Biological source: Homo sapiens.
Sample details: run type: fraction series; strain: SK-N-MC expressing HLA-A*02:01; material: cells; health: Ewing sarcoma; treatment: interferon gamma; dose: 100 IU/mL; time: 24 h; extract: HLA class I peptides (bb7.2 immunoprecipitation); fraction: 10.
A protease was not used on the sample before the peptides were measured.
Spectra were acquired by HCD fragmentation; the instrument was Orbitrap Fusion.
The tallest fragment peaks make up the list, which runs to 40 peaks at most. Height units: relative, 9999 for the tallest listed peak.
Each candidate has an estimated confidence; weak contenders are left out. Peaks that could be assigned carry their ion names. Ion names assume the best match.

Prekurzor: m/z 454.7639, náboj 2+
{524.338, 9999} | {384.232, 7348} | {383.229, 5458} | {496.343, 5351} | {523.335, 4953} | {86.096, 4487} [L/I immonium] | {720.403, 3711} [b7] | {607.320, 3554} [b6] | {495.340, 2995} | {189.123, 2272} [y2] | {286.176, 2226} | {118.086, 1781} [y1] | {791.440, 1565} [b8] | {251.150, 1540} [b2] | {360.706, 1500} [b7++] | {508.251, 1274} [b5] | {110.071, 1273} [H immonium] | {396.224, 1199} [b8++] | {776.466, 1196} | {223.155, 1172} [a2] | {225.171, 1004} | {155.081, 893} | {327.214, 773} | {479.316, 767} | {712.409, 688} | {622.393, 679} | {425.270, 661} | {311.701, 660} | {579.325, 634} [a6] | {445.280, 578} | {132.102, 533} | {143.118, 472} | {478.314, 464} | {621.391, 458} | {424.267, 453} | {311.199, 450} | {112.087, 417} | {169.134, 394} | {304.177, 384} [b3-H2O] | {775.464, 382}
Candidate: HLAGEVLAV - 99%
Modified residues: none
Molecular formula: C41H69N11O12
Theoretical neutral mass: 907.5127 Da
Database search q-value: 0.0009
Order not fixed by the main ion series: H1-L2, A3-E5
Probable co-eluting peptide: RLGPVPPGL (2+), giving 132.10 [y1] | 286.18 [y3] | 327.21 [b3] | 383.23 [y4] | 424.27 [b4] | 523.34 [b5]